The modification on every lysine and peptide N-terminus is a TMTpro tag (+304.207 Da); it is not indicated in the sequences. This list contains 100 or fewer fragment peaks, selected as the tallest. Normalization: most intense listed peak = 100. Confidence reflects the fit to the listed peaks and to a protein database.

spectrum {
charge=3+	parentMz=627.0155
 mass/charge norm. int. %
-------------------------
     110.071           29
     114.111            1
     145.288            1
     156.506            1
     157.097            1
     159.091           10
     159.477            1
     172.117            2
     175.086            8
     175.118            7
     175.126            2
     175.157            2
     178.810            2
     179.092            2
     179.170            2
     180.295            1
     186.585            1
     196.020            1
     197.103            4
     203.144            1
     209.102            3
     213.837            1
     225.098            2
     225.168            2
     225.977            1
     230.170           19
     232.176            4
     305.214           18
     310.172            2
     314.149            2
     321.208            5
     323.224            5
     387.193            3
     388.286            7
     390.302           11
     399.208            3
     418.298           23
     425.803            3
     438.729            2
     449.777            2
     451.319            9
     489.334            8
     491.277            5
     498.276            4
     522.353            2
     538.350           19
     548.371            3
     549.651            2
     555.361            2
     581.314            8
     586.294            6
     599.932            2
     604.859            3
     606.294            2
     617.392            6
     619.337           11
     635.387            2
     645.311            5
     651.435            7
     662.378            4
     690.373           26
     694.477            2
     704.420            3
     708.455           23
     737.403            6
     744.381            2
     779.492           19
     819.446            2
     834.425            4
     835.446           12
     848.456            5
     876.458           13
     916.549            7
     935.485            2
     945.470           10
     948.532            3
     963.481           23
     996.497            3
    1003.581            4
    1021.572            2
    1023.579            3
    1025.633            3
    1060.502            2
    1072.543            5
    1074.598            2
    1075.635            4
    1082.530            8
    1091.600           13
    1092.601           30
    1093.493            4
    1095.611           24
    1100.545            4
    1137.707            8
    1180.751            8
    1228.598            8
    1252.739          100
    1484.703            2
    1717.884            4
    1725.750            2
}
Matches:
- GEQAWSHAGISK (secure, 99%)
Modified residues: only the fixed ones
Calculated monoisotopic mass: 1878.0245 Da
Bond coverage: 10 of 11
Source protein: Titin (Ttn, A2ASS6)
Protein positions: 29294-29305
Stretches of unproven order: G1-E2
Peak labels: 110.071 = immonium H | 159.091 = immonium W | 305.214 = tag ion | 449.777 = y6-H2O²⁺ | 451.319 = y1 | 491.277 = b2 | 538.350 = y2 | 586.294 = b8²⁺ | 606.294 = b9-NH3²⁺ | 619.337 = b3 | 651.435 = y3 | 662.378 = a4 | 690.373 = b4 | 708.455 = y4 | 779.492 = y5 | 848.456 = a5 | 876.458 = b5 | 916.549 = y6 | 935.485 = a6 | 945.470 = b6-H2O | 963.481 = b6 | 1003.581 = y7 | 1072.543 = a7 | 1082.530 = b7-H2O | 1100.545 = b7 | 1228.598 = b9

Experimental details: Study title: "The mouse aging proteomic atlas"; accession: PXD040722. Organism(s): Mus musculus. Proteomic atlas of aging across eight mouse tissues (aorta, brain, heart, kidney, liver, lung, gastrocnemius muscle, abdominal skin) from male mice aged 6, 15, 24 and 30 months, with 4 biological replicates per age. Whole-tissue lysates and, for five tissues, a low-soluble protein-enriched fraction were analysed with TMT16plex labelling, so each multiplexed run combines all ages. Digestion enzyme: trypsin. MS instrument: Orbitrap Fusion Lumos.